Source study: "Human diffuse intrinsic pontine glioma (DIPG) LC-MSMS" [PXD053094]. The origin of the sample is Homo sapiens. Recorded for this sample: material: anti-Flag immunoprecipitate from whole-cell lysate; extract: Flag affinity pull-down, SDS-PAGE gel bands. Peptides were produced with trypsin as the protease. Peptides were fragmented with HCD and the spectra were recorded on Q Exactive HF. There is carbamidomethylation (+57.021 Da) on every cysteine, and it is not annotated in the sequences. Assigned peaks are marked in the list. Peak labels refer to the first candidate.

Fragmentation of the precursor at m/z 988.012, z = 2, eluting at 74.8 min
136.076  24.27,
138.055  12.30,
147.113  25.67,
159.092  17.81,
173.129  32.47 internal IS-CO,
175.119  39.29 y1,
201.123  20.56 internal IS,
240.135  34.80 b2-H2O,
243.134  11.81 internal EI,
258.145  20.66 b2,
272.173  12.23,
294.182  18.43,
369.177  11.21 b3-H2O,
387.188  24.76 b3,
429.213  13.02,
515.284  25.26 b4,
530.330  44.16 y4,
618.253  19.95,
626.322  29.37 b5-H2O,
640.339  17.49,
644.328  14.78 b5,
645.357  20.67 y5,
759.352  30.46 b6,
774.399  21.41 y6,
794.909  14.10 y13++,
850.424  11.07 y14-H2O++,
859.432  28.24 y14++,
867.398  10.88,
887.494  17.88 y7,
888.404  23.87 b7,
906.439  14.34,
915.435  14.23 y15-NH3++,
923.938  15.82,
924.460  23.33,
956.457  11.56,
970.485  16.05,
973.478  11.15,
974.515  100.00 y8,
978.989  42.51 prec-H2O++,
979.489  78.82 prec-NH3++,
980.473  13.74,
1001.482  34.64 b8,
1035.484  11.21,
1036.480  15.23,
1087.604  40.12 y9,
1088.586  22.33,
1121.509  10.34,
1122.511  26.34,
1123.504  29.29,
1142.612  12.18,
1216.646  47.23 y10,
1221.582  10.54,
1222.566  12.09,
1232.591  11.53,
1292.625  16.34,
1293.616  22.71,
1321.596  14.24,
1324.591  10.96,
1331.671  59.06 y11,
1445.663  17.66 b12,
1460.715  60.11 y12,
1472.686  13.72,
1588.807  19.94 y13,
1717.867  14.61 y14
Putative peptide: KEEKEDEISLEDLIER [90%]
Modified residues: none; Share of listed intensity explained: 66%; Backbone bonds with an ion: 12 of 15; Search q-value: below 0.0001; Measured neutral mass: 1974.009 Da; Order not fixed by the main ion series: K1-E2, L13-E15